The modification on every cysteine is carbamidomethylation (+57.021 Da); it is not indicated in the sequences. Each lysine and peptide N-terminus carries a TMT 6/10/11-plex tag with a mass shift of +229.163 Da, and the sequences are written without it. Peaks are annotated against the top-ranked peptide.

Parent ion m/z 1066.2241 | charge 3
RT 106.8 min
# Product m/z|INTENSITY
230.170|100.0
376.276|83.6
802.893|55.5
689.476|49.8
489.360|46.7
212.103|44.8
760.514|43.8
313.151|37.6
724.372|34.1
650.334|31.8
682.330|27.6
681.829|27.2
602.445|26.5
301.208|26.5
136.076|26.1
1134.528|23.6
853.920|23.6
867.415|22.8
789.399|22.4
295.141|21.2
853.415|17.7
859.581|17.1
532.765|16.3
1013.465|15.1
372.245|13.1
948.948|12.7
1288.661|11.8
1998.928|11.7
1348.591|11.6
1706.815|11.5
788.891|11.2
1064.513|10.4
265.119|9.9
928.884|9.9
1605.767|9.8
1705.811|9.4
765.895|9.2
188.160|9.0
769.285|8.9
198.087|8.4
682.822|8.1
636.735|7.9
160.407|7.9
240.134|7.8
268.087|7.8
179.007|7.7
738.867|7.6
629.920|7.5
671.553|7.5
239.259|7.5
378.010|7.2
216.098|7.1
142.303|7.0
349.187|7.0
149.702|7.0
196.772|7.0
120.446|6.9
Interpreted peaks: 136.076: imm(Y), 198.087: internal NT-H2O, 212.103: internal PN, 216.098: internal NT, 230.170: tag ion, 295.141: internal PNT-H2O, 301.208: b1, 313.151: internal PNT, 372.245: b2, 376.276: y1, 489.360: y2, 532.765: b7++, 602.445: y3, 650.334: b4, 681.829: b10++, 682.330: b10++ M+1, 689.476: y4, 760.514: y5, 802.893: b12++, 859.581: y6, 867.415: b13++, 948.948: b14++, 1013.465: b15++, 1064.513: b7, 1134.528: b8-NH3
Ranked matches:
1) AAYDREESPNLEEYEPNTVASLLK | 99%
PTMs: only the fixed ones; Elemental formula: C135[13C]8H224N32[15N]2O48; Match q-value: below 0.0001; Protein: RalA-binding protein 1 (Ralbp1, Q62172); Residues: 245-268; Protein's organism: Mus musculus; Precursor neutral mass: 3195.650 Da; Residues the ladder does not order: Y3-D4, R5-E7, S8-N10, L11-E12, P16-T18

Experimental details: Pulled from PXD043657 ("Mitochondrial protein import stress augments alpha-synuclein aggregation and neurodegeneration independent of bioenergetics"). The sample originates from Mus musculus. The sample: material: spinal cord, Triton X-100 insoluble fraction; extract: 0.5% Triton X-100 insoluble fraction. Proteolytic enzyme: trypsin. Recorded on Orbitrap Fusion Lumos.